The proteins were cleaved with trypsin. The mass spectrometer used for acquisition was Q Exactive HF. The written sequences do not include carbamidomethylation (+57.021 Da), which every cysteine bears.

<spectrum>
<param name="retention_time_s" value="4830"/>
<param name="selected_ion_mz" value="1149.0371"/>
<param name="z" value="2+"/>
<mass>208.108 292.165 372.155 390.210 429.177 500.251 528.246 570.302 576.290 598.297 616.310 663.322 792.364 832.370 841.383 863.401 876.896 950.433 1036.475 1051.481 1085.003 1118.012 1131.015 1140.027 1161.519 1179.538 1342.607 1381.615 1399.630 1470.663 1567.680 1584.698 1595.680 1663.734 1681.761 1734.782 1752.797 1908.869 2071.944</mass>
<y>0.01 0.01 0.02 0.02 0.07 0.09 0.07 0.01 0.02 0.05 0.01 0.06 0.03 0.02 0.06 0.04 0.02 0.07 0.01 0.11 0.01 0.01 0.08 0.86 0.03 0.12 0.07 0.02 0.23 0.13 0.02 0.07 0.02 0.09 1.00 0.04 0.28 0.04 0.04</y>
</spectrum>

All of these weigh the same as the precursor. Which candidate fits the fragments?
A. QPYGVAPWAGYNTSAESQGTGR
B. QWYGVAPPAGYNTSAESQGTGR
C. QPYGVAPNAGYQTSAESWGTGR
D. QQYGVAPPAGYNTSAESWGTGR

Result: C, QPYGVAPNAGYQTSAESWGTGR. How many b and y ions does each candidate match? 11 for A, 3 for B, 21 for C and 8 for D.

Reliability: 0.99
Marked peaks:
- y16, 1681.761
- precursor-H2O²⁺, 1140.027
- y17, 1752.797
- y13, 1399.630
- y14, 1470.663
- y11, 1179.538
- y10, 1051.481
- y16-H2O, 1663.734
- b4-NH3, 429.177
- y15, 1584.698
- y12, 1342.607
- b5-NH3, 528.246
- y9, 950.433
- y16²⁺, 841.383
- y6, 663.322
- b6-H2O, 598.297
- y19, 1908.869
- y20, 2071.944
- y8, 863.401
- y17-H2O, 1734.782
- y11-H2O, 1161.519
- y7, 792.364
- y15-NH3, 1567.680
- y17²⁺, 876.896
- y13-H2O, 1381.615
- b3-NH3, 372.155
- y16-H2O²⁺, 832.370
- y4, 390.210
- y5, 576.290
- b6, 616.310
- y21²⁺, 1085.003
- b2-H2O, 208.108
- y20²⁺, 1036.475